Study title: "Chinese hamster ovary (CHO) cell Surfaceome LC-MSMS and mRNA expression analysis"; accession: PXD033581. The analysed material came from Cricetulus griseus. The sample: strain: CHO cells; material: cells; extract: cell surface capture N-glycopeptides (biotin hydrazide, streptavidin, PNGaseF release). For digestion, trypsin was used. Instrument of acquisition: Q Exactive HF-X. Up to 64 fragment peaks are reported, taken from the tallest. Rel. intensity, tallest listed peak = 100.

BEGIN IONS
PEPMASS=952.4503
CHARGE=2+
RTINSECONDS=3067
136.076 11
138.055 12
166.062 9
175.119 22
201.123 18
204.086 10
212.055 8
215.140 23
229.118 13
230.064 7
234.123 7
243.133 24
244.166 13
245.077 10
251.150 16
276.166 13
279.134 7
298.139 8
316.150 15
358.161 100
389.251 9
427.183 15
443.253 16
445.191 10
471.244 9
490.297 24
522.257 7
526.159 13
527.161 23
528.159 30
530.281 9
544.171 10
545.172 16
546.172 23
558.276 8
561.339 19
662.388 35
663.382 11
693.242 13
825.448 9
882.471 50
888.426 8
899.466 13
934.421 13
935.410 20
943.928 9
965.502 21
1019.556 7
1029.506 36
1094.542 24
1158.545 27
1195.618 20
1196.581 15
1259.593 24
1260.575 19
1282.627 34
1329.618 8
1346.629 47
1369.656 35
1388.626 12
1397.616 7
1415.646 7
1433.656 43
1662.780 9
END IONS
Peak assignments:
- 175.119: y1
- 276.166: y2
- 389.251: y3
- 490.297: y4
- 561.339: y5
- 662.388: y6
- 825.448: y7
- 882.471: y8
- 1029.506: y9
- 1158.545: y10
- 1259.593: y11
- 1346.629: y12
- 1433.656: y13
- 243.133: b2
- 358.161: b3
- 471.244: b4
- 558.276: b5
- 965.502: y9-64
- 1094.542: y10-64
- 1282.627: y12-64
- 1369.656: y13-64
- 1415.646: y13-18
- 215.140: a2
- 443.253: a4
- 530.281: a5
- 943.928: parent-17(2+)
- 201.123: internal-LS
- 229.118: internal-N[+0.9840]L
- 245.077: internal-EN[+0.9840]
- 298.139: internal-N[+0.9840]LS-18
- 316.150: internal-N[+0.9840]LS
- 445.191: internal-EN[+0.9840]LS
- 136.076: imm Y
Proposed sequence: LEN[+0.9840]LSSTEM[+15.9949]GYTATLTR (near certain)
Formula: C79H130N20O32S
Error: -1.1 ppm
Intensity explained: 66%
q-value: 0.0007
Observed mass: 1902.886 Da
Stretches of unproven order: L1-E2